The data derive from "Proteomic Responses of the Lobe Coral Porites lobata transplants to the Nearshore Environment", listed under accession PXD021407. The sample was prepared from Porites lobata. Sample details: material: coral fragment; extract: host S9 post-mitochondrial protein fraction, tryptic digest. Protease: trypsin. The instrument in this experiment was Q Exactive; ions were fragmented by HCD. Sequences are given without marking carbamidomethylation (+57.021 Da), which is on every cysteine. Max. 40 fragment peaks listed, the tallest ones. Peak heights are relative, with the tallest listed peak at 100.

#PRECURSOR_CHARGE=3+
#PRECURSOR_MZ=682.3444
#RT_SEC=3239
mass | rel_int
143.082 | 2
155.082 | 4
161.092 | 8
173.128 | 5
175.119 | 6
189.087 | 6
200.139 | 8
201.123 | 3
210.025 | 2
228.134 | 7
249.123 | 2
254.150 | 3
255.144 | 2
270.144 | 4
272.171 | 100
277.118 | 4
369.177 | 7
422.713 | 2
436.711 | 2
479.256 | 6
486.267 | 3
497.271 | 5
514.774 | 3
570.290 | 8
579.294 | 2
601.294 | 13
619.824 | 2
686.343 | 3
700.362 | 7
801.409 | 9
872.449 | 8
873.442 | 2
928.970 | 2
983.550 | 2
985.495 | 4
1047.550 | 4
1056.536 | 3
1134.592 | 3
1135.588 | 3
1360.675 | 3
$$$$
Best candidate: TSPGVDKPDYLATVDVDPR, confident, 99%
Mods: none | Molecular formula: C89H141N23O32 | Calculated monoisotopic mass: 2044.0113 Da | Precursor error: +0.0 ppm | Explained intensity: 71% | Cleavages seen: 9 of 18 | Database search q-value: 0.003 | From protein: BHLH domain-containing protein (PLOB_00025337, A0ABN8MWH9) | Position in protein: 727-745 | Protein's organism: Porites lobata | Neutral mass: 2044.011 Da
Peak identities: 155.082 is int. PG | 161.092 is a2 | 173.128 is int. TV-CO | 175.119 is y1 | 189.087 is b2 | 201.123 is int. TV | 254.150 is int. PGV | 255.144 is y2-NH3 | 272.171 is y2 | 369.177 is int. PGVD | 486.267 is y4 | 497.271 is int. PGVDK | 601.294 is y5 | 700.362 is y6 | 801.409 is y7 | 872.449 is y8 | 928.970 is y17²⁺ | 1360.675 is y12